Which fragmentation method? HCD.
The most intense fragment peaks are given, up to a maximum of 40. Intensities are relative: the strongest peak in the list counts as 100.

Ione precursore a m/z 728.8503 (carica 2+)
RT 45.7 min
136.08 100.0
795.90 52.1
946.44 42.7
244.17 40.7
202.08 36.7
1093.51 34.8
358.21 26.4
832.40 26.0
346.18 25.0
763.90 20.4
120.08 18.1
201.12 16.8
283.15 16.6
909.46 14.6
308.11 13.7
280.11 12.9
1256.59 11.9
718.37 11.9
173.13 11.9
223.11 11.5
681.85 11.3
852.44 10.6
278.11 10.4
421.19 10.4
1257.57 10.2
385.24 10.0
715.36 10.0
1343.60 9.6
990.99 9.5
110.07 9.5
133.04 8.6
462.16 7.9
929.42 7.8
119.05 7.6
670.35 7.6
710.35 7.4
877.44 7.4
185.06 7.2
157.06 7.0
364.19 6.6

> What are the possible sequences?
ISYFNNC[Carbamidomethyl]TVNPK (very high, 99%)

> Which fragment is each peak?
ion	m/z
imm. Y	136.08
y8	946.44
y2	244.17
y9	1093.51
y3	358.21
y7	832.40
b3-H2O	346.18
imm. F	120.08
b2	201.12
a2	173.13
y11	1343.60
imm. C(cam)	133.04
y8-NH3	929.42
b3	364.19

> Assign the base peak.
Peak m/z 136.08 -> imm. Y: the immonium ion of tyrosine.

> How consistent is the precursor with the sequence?
Referenced to the computed m/z of 728.8481, the error is +3.0 ppm.

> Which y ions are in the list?
y2, y3, y7, y8, y9 and y11.

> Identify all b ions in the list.
b2 and b3.